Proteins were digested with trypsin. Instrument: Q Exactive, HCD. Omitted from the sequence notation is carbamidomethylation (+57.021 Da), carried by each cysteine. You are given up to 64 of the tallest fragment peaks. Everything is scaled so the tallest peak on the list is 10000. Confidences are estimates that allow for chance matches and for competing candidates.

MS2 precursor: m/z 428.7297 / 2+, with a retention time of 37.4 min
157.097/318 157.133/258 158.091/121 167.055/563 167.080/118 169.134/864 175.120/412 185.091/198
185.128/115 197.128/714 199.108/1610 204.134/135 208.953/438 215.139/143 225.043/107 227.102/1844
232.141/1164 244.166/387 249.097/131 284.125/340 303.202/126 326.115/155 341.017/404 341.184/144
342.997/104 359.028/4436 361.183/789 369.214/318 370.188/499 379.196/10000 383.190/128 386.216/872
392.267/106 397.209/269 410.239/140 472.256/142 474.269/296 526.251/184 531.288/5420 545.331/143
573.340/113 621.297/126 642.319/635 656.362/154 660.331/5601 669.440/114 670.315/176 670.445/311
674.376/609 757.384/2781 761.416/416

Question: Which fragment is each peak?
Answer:
- y1-NH3, 158.091
- a2, 169.134
- y1, 175.120
- b2, 197.128
- internal PE-CO, 199.108
- internal PE, 227.102
- y2, 232.141
- internal PEG, 284.125
- y3, 361.183
- y7-H2O^2+, 370.188
- y7^2+, 379.196
- b4, 383.190
- internal PEGI, 397.209
- y4, 474.269
- internal PEGIE, 526.251
- y5, 531.288
- y6-H2O, 642.319
- y6, 660.331
- y7, 757.384

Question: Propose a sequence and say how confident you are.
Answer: VPEGIEGR
P(correct): 99%

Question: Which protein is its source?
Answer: Inosine-5'-monophosphate dehydrogenase (guaB, O67820), residues 416 to 423.

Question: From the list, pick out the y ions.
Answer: y1, y2, y3, y4, y5, y6 and y7.